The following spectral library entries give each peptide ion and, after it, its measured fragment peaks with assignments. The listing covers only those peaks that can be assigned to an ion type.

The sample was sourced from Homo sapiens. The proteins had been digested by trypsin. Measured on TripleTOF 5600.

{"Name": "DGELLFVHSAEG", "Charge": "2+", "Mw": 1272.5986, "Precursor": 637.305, "peak_list": [[110.0731,10.1,"imm(H)"],[173.0585,15.2,"b2"],[187.0739,15.2,"y2-H2O"],[205.0849,12.2,"y2"],[225.0988,12.2,"internal-HS"],[274.1060,10.1,"a3"],[284.0862,12.8,"b3-H2O"],[300.1559,9.1,"internal-GEL"],[302.1001,100.0,"b3"],[384.2049,10.2,"internal-FVH"],[415.1812,44.6,"b4"],[471.2311,10.1,"internal-FVHS"],[482.2027,16.2,"y5-H2O"],[500.2145,43.3,"y5"],[528.2627,35.3,"b5"],[599.2776,11.2,"y6"],[675.3353,11.2,"b6"],[746.3469,74.2,"y7"],[859.4180,59.9,"y8"],[972.5089,23.6,"y9"],[1069.5159,36.6,"b10"],[1198.5710,23.5,"b11"]]}
Certainty: 0.99